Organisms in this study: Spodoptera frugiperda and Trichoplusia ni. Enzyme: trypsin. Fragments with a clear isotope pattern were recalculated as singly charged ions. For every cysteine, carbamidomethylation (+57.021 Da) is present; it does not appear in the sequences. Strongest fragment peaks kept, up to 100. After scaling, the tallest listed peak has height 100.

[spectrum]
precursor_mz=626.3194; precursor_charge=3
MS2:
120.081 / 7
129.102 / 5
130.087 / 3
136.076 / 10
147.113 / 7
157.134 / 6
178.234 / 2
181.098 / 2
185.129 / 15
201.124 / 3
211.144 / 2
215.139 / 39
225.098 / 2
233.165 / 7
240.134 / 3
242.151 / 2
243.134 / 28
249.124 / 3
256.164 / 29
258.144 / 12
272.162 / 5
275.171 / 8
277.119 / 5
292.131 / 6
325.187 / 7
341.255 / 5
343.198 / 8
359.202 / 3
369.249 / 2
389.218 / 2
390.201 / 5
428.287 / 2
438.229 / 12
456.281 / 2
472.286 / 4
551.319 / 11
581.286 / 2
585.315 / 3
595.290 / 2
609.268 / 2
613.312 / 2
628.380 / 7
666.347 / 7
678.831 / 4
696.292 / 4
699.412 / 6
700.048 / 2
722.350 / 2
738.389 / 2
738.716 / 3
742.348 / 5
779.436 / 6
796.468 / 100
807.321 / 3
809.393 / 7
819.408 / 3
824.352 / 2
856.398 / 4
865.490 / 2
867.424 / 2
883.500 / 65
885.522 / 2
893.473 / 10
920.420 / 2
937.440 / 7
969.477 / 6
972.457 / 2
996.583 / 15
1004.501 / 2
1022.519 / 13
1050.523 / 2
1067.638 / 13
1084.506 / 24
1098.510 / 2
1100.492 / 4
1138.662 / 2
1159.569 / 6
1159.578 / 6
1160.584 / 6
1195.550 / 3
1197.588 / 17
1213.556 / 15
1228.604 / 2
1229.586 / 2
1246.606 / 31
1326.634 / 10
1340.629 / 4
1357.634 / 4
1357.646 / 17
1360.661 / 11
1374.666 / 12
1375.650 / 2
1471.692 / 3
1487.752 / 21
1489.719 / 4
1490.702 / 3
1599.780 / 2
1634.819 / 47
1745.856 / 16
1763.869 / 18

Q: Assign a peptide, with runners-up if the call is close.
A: IEFLQSHENLDIYQK
P(correct): 99%
Competing matches: none in contention

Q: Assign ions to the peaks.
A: 1634.819 [y13], 215.139 [a2], 1246.606 [y10], 243.134 [b2], 1487.752 [y12], 1763.869 [y14], 1745.856 [y14-H2O], 1022.519 [y8], 258.144 [y2-NH3], 1374.666 [y11], 551.319 [y4], 1326.634 [b11], 136.076 [Y immonium], 893.473 [y7], 275.171 [y2], 120.081 [F immonium], 809.393 [y13-NH3++], 666.347 [y5], 147.113 [y1], 1160.584 [y9 iso1], 1159.578 [y9], 292.131 [YQ internal], 779.436 [y6], 129.102 [y1-H2O], 277.119 [EF internal], 390.201 [b3], 678.831 [y11-H2O++], 1357.634 [y11-NH3], 249.124 [EF-CO internal], 130.087 [y1-NH3], 389.218 [FLQ internal], 242.151 [LQ internal], 225.098 [SH internal], 1004.501 [y8-H2O], 1229.586 [y10-NH3], 1228.604 [y10-H2O]

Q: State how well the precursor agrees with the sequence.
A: Calc. m/z 626.3195, error -0.2 ppm.

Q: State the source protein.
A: Importin subunit alpha (LOC118268141, A0A2H1WUS7, Spodoptera frugiperda), residues 462 to 476; it is shared, with other genes numbering 1.

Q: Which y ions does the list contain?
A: y1, y2, y4, y5, y6, y7, y8, y9, y10, y11, y12, y13 and y14.